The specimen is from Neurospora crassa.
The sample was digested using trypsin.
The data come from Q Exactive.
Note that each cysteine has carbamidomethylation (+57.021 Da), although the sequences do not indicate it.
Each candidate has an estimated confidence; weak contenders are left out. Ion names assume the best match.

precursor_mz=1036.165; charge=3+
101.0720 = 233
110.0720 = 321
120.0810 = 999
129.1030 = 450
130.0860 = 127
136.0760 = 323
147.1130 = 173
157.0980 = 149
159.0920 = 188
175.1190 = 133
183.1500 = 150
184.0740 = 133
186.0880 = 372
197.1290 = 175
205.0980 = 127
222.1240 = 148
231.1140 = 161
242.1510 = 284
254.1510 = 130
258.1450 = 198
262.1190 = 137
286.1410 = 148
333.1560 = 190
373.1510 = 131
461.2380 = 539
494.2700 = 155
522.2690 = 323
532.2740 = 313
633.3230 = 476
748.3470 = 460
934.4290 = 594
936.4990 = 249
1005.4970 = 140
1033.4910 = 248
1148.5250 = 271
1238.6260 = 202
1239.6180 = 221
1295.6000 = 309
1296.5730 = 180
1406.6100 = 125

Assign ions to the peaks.
147.11 = y1 +K; 461.24 = y4 +GQE; 532.27 = y5 +A; 633.32 = y6 +T; 748.35 = y7 +D; 934.43 = y8 +W; 1033.49 = y9 +V; 1148.53 = y10 +D; 1295.60 = y11 +F; 157.10 = b2 +GV; 286.14 = b3 +E; 522.27 = b5 +VH; 936.50 = b9; 1238.63 = b12 +STN; 130.09 = y1-NH3; 129.10 = a2; 258.15 = a3; 186.09 = internal GQ; 205.10 = internal GF; 242.15 = internal QI; 262.12 = internal NF; 333.16 = internal FGQ; 101.07 = imm Q; 110.07 = imm H; 120.08 = imm F; 159.09 = imm W

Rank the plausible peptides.
GVEVHPLGFSTNFGQIQFDVWDTAGQEK
ID confidence: 99%

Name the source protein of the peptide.
GTP-binding nuclear protein GSP1/Ran (ran, Q7RVL0), residues 41 to 68.

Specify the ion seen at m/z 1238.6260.
The ion at m/z 1238.6260 is b12, corresponding to the first 12 residues (GVEVHPLGFSTN), charge 1+.

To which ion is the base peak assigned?
m/z 120.0810 is due to imm F, that is, the immonium ion of phenylalanine.

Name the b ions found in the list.
b2, b3, b5, b9 and b12.